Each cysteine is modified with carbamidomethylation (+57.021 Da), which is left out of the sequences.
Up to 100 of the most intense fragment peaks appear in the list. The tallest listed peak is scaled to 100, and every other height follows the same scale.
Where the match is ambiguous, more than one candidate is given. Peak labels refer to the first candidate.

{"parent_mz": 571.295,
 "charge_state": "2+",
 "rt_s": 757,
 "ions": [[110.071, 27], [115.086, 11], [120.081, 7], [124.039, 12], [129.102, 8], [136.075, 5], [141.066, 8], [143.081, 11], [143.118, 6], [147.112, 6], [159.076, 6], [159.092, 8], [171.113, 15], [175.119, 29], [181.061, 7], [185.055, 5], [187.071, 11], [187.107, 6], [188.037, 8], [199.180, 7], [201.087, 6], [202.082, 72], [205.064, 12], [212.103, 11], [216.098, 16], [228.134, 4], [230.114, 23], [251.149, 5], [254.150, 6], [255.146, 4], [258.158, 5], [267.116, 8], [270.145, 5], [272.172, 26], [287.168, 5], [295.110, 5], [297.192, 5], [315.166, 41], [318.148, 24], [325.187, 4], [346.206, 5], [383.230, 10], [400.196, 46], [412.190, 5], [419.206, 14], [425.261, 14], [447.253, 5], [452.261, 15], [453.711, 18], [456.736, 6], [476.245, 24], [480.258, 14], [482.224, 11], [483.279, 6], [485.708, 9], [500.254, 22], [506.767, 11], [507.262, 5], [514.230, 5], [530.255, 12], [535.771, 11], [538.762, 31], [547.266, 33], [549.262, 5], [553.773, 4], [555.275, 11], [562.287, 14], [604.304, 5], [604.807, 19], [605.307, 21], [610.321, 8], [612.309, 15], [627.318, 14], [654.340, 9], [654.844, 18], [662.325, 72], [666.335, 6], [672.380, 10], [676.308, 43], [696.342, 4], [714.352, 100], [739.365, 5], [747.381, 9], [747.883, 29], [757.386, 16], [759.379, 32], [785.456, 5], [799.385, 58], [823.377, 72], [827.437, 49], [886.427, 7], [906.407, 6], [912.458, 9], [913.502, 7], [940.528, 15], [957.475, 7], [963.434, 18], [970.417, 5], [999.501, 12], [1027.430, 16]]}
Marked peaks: 175.119 [y1+], 476.245 [y4+], 662.325 [y5+], 799.385 [y6+], 400.196 [y6++], 912.458 [y7+], 456.736 [y7++], 999.501 [y8+], 500.254 [y8++], 535.771 [y9++], 143.081 [b2+], 230.114 [b3+], 480.258 [b5+], 666.335 [b6+], 212.103 [b3-H2O+], 325.187 [b4-H2O+], 115.086 [a2+], 452.261 [a5+], 562.287 [precursor-H2O++], 110.071 [imm(H)], 159.092 [imm(W)]
Match: AASLHWTAER
P(correct): 90%
Formula: C50H76N16O15
Calculated mass: 1140.5676 Da
Cleavages seen: 7 of 9
Neutral mass: 1140.575 Da
Likely also present: LGM[Oxidation]FEQM[Oxidation]PR (2+), giving 171.113 [b2+], 272.172 [y2+], 318.148 [b3+], 419.206 [y3+], 547.266 [y4+], 676.308 [y5+], 823.377 [y6+], 970.417 [y7+], 1027.430 [y8+]

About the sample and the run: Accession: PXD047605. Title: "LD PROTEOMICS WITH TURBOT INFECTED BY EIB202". The biological material was derived from Scophthalmus maximus. Recorded for this sample: material: liver lipid droplets; time: 48 hours post-injection; treatment: PBS injection (control). For digestion, trypsin was used. The instrument was Q Exactive HF, and the fragmentation method was HCD.